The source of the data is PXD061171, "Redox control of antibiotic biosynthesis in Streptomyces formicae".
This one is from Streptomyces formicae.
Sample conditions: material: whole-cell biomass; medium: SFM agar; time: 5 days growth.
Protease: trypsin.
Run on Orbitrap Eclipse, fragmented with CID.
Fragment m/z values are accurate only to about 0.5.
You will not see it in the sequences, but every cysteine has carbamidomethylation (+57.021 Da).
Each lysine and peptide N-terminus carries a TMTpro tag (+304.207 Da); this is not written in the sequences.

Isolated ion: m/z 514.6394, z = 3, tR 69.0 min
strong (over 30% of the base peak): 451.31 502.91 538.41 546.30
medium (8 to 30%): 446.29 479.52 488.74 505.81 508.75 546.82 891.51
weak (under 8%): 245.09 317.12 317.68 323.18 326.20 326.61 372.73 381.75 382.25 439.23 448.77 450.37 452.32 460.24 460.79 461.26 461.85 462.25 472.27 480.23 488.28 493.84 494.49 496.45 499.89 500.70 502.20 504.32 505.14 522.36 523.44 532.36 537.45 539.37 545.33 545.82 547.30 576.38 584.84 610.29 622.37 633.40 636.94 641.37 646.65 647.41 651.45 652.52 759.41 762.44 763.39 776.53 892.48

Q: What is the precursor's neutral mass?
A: 1540.896 Da, the result of (m/z minus 1.00728) times 3.

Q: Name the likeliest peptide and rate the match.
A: ASLADELSK (99%)

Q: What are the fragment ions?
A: [(451.31, "y(1)"), (538.41, "y(2)"), (651.45, "y(3)"), (326.20, "y(3)++"), (576.38, "b(3)"), (647.41, "b(4)"), (762.44, "b(5)"), (891.51, "b(6)"), (446.29, "b(6)++"), (502.91, "b(7)++"), (546.30, "b(8)++"), (633.40, "y(3)-H2O"), (508.75, "precursor-H2O+++"), (452.32, "y(1) iso1"), (539.37, "y(2) iso1"), (763.39, "b(5) iso1"), (892.48, "b(6) iso1")]

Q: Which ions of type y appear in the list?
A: y1, y2 and y3.

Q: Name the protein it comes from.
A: Putative aminoglycoside acetyltransferase (KY5_1848, A0A291Q5T8), residues 14 to 22.